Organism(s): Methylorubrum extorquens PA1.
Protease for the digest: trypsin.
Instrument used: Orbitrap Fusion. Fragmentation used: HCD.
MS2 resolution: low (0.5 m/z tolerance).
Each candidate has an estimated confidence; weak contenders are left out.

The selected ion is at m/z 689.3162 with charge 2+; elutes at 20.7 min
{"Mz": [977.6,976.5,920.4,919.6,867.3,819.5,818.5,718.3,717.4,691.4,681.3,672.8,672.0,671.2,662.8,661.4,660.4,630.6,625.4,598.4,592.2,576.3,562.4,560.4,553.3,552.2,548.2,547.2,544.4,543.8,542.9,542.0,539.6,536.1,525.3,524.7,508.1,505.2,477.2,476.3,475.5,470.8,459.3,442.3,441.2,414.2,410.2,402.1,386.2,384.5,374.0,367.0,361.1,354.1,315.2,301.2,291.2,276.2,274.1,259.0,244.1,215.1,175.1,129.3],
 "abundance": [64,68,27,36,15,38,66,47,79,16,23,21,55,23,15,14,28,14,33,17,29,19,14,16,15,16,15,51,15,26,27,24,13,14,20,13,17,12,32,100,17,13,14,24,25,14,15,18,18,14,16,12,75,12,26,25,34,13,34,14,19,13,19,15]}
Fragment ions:
y1 +R: 175.1
y3 +GE: 361.1
y4 +N[+0.9840]: 476.3
y5 +A: 547.2
y6 +L: 660.4
y7 +G: 717.4
y8 +T: 818.5
y9 +T: 919.6
y10 +G: 976.5
b3 +TGD: 274.1
b5 +QG: 459.3
b6 +T: 560.4
b5-H2O: 441.2
y4 isotope: 477.2
y5 isotope: 548.2
y8 isotope: 819.5
y9 isotope: 920.4
Suggested sequence: TGDQGTTGLAN[+0.9840]GER (98%)
Modifications: deamidation on N11; Formula: C53H88N18O25; Precursor error: +0.8 ppm; Protein: Corrinoid adenosyltransferase (meaD, A0A2N9AUP8); Position in protein: 11-24; Stretches of unproven order: T1-D3, G12-E13